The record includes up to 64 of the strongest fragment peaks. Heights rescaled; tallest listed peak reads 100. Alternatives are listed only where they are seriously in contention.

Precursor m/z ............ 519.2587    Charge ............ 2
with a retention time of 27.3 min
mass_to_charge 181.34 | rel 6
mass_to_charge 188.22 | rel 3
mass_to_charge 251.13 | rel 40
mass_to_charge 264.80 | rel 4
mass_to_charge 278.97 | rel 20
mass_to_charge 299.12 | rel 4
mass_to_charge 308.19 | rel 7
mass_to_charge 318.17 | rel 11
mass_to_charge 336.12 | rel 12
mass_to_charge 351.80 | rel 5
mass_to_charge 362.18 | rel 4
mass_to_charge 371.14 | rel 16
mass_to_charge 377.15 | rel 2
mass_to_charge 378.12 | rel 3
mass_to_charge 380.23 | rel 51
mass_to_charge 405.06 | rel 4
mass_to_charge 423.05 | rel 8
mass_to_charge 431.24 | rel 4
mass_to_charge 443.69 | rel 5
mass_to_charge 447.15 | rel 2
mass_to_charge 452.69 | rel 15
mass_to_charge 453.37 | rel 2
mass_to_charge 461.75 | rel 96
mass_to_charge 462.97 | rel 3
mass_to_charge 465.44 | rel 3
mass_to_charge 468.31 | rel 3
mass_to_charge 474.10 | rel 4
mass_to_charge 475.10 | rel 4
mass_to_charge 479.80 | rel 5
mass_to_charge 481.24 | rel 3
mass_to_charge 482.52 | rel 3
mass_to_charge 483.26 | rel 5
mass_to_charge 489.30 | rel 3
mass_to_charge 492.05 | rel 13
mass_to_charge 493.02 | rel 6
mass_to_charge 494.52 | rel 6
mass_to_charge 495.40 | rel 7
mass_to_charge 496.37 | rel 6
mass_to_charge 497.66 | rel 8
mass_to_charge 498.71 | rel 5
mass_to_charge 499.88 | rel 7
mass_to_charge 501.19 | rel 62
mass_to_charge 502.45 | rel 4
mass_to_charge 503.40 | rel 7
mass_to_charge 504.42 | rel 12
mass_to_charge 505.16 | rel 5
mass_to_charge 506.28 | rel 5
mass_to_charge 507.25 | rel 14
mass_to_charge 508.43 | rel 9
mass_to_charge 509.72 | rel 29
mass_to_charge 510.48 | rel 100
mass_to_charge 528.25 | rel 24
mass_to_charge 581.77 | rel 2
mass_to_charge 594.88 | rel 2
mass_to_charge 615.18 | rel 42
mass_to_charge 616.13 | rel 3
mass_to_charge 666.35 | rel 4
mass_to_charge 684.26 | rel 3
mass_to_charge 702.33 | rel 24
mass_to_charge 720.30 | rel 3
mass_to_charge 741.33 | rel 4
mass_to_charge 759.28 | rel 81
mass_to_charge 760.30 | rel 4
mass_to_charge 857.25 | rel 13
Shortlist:
1. DYGSSPLHR(+6.02) | 99%
Chemical formula: C38[13C]6H66N14O15
Theoretical neutral mass: 1036.5033 Da
Matched intensity: 67%
Taxon: Mus musculus
Observed mass: 1036.503 Da
Order taken from the database: none
Peaks accounted for: 318.17 (y2 +HR(+6.02)) | 431.24 (y3 +L) | 528.25 (y4 +P) | 615.18 (y5 +S) | 702.33 (y6 +S) | 759.28 (y7 +G) | 380.23 (y7++) | 461.75 (y8++ +Y) | 278.97 (b2 +DY) | 336.12 (b3 +G) | 423.05 (b4 +S) | 720.30 (b7 +SPL) | 857.25 (b8 +H) | 684.26 (y6-H2O) | 741.33 (y7-H2O) | 371.14 (y7-H2O++) | 452.69 (y8-H2O++) | 405.06 (b4-H2O) | 492.05 (b5-H2O) | 251.13 (a2) | 510.48 (precursor-H2O++) | 616.13 (y5 isotope) | 760.30 (y7 isotope)

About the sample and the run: This one is from Mus musculus. Digestion: trypsin. Acquired on LTQ Orbitrap. MS2 resolution: low (0.5 m/z tolerance).